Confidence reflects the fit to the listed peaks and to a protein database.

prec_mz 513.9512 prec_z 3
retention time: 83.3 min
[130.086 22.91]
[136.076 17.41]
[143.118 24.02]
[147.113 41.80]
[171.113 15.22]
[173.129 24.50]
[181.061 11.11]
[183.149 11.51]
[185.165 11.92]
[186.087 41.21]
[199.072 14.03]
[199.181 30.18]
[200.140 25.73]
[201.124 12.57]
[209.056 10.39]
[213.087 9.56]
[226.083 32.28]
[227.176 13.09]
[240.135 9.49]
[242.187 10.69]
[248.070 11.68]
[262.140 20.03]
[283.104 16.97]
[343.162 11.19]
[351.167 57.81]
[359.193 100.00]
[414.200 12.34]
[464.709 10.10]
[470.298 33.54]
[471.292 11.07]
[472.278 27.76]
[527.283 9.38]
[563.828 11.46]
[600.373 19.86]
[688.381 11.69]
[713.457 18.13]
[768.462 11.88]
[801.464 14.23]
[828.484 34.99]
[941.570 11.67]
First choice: ENGLANIDIKIPDK
Match confidence: almost certain, 99%
Modified residues: none
Elemental formula: C67H114N18O23
Calculated monoisotopic mass: 1538.8304 Da
Bond coverage: 9 of 13
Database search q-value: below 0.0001
Taxon: Fusobacterium nucleatum
Neutral mass: 1538.832 Da
Peak labels:
[130.086 22.91] <y1-NH3>
[136.076 17.41] <unknown>
[143.118 24.02] <int. GL-CO>
[147.113 41.80] <y1>
[171.113 15.22] <int. GL>
[173.129 24.50] <unknown>
[181.061 11.11] <unknown>
[183.149 11.51] <unknown>
[185.165 11.92] <unknown>
[186.087 41.21] <int. AN>
[199.072 14.03] <unknown>
[199.181 30.18] <unknown>
[200.140 25.73] <unknown>
[201.124 12.57] <unknown>
[209.056 10.39] <unknown>
[213.087 9.56] <int. PD>
[226.083 32.28] <b2-H2O>
[227.176 13.09] <unknown>
[240.135 9.49] <unknown>
[242.187 10.69] <int. IK>
[248.070 11.68] <unknown>
[262.140 20.03] <y2>
[283.104 16.97] <b3-H2O>
[343.162 11.19] <int. NID>
[351.167 57.81] <unknown>
[359.193 100.00] <y3>
[414.200 12.34] <b4>
[464.709 10.10] <unknown>
[470.298 33.54] <int. IDIK>
[471.292 11.07] <y8 2+>
[472.278 27.76] <y4>
[527.283 9.38] <unknown>
[563.828 11.46] <y10 2+>
[600.373 19.86] <y5>
[688.381 11.69] <unknown>
[713.457 18.13] <y6>
[768.462 11.88] <unknown>
[801.464 14.23] <unknown>
[828.484 34.99] <y7>
[941.570 11.67] <y8>

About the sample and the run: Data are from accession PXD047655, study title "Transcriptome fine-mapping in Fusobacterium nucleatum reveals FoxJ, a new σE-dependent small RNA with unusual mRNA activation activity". The sample was prepared from Fusobacterium nucleatum subsp. nucleatum ATCC 23726. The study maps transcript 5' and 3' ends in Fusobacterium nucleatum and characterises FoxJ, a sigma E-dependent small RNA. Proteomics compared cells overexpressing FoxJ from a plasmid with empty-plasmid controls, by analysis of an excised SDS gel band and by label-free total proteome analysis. Sample details: strain: ATCC 23726; material: cells; genome: NZ_CP028109.1. The proteins were cleaved with trypsin. Spectra were recorded on Orbitrap Fusion using HCD fragmentation.